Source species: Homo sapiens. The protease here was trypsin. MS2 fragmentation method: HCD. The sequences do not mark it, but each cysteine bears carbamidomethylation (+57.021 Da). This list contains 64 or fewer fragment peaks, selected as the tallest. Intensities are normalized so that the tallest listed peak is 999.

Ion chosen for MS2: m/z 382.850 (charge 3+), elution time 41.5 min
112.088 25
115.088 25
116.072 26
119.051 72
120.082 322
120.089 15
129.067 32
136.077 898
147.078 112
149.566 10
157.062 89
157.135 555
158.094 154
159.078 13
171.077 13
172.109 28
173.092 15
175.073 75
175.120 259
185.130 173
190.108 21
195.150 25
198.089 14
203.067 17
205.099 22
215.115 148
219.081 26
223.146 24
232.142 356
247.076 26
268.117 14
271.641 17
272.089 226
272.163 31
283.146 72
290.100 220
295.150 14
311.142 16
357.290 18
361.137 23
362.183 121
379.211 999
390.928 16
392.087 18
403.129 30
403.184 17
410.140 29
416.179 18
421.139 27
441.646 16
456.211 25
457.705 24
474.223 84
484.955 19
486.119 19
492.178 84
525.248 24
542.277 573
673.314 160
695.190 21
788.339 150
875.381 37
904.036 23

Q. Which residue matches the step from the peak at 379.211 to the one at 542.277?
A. That is a gap of 163.066, so it matches tyrosine (Y) (residue mass 163.063).

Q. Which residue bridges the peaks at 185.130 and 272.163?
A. Subtraction gives 87.033, which matches the residue mass of serine (S) (87.032).

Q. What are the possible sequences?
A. AISSDMYFGR
Confidence: 0.99
Also possible: none close

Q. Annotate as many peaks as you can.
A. {"immonium R-NH3": 112.088, "immonium F": 120.082, "immonium Y": 136.077, "SS-CO internal": 147.078, "SS-H2O internal": 157.062, "a2": 157.135, "y1-NH3": 158.094, "SS internal": 175.073, "y1": 175.120, "b2": 185.130, "y3^2": 190.108, "SD internal": 203.067, "FG internal": 205.099, "y2-NH3": 215.115, "DM-CO internal": 219.081, "y2": 232.142, "DM internal": 247.076, "y4^2": 271.641, "SSD-H2O internal": 272.089, "b3": 272.163, "YF-CO internal": 283.146, "SSD internal": 290.100, "YF internal": 311.142, "y3-NH3": 362.183, "y3": 379.211, "ISSD internal": 403.184, "DMY internal": 410.140, "SSDM internal": 421.139, "b5-H2O": 456.211, "b5": 474.223, "y4-NH3": 525.248, "y4": 542.277, "y5": 673.314, "y6": 788.339, "y7": 875.381}

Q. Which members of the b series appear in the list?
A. b2, b3 and b5.